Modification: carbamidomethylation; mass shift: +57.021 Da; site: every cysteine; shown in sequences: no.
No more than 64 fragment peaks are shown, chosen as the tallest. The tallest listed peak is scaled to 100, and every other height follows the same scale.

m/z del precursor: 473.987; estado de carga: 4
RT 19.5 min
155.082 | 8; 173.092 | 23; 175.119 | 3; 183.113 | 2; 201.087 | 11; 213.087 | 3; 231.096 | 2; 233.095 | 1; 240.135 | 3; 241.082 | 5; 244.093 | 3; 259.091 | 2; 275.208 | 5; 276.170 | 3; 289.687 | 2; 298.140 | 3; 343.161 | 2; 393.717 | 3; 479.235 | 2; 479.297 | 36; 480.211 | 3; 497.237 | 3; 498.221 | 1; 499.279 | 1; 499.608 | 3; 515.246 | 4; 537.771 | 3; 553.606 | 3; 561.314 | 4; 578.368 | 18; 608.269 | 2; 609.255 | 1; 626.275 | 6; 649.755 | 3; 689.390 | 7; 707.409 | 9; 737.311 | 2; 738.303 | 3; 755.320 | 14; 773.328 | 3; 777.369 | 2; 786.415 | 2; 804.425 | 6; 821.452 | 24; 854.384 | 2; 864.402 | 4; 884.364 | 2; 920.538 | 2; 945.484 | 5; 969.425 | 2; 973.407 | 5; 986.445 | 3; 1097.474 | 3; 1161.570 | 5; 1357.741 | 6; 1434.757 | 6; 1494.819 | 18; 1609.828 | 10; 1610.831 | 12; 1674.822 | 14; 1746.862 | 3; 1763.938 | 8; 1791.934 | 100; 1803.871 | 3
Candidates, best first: {"AEEEKQEEVNEVGFKK": "99%"}
Formula: C81H129N21O31; Monoisotopic mass: 1891.9163 Da; Backbone bonds with an ion: 8 of 15; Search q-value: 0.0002; Protein match: LOW QUALITY PROTEIN: A-kinase anchor protein 12b (akap12b, A0A6P6RMI2); Neutral mass: 1891.919 Da; Order not shown by the fragments: A1-E2, K5-E8, G13-F14
Marked peaks: y4 at 479.297 | y7 at 821.452 | a2 at 173.092 | y5 at 578.368 | y14-H2O at 1674.822 | b2 at 201.087 | y6 at 707.409 | y7-NH3 at 804.425 | y12 at 1434.757 | y10-NH3 at 1161.570 | b8 at 973.407 | y2 at 275.208 | internal EEKQ at 515.246 | y15-H2O at 1803.871 | internal EVN at 343.161 | y5++ at 289.687

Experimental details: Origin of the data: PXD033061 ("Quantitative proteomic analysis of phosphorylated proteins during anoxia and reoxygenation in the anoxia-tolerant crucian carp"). Species of origin: Carassius carassius. Recorded for this sample: material: brain; extract: phosphopeptides (TiO2 enrichment). The proteins underwent trypsin digestion. Spectra were acquired on Q Exactive.